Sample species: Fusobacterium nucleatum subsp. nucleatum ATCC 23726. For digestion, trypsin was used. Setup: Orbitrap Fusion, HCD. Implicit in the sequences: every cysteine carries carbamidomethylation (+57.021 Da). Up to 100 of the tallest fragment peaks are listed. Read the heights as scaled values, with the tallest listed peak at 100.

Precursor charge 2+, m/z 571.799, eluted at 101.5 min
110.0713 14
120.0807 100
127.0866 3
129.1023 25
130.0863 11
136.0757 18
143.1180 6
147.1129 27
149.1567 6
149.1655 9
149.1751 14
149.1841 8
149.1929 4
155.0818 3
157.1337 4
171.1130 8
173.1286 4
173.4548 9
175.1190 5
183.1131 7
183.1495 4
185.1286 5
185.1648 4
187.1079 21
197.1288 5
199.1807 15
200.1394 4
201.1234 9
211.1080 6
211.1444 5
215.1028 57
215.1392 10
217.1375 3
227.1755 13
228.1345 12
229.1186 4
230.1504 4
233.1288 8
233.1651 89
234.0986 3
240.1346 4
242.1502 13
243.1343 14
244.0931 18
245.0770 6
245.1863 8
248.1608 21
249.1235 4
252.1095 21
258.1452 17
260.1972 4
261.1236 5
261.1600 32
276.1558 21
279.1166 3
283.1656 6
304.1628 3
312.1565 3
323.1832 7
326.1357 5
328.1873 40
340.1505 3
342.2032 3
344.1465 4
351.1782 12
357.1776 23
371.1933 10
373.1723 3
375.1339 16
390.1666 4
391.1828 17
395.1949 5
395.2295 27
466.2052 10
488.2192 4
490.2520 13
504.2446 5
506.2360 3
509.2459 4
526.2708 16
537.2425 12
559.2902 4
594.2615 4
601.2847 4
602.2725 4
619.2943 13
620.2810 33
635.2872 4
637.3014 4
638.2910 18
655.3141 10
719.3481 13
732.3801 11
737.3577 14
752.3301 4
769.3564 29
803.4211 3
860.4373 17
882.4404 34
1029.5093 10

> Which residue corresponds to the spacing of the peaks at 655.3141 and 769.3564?
The interval measures 114.0423 and matches asparagine (N), residue mass 114.0429.

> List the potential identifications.
1. LFLNEMFTK - 99%

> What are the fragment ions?
y1 147.1129
y2 248.1608
y3 395.2295
y4 526.2708
y5 655.3141
y6 769.3564
y7 882.4404
y8 1029.5093
b2 261.1600
y1-18 129.1023
y1-17 130.0863
y2-18 230.1504
y4-17 509.2459
y5-18 637.3014
y5-17 638.2910
y6-17 752.3301
a2 233.1651
int(LNE) 357.1776
int(NEM) 375.1339
int(LNEM) 488.2192
int(FLNE) 504.2446
imm. F 120.0807

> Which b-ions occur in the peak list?
b2.

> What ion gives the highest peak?
You are looking at imm. F at m/z 120.0807, which corresponds to the immonium ion of phenylalanine.

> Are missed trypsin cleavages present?
There are none.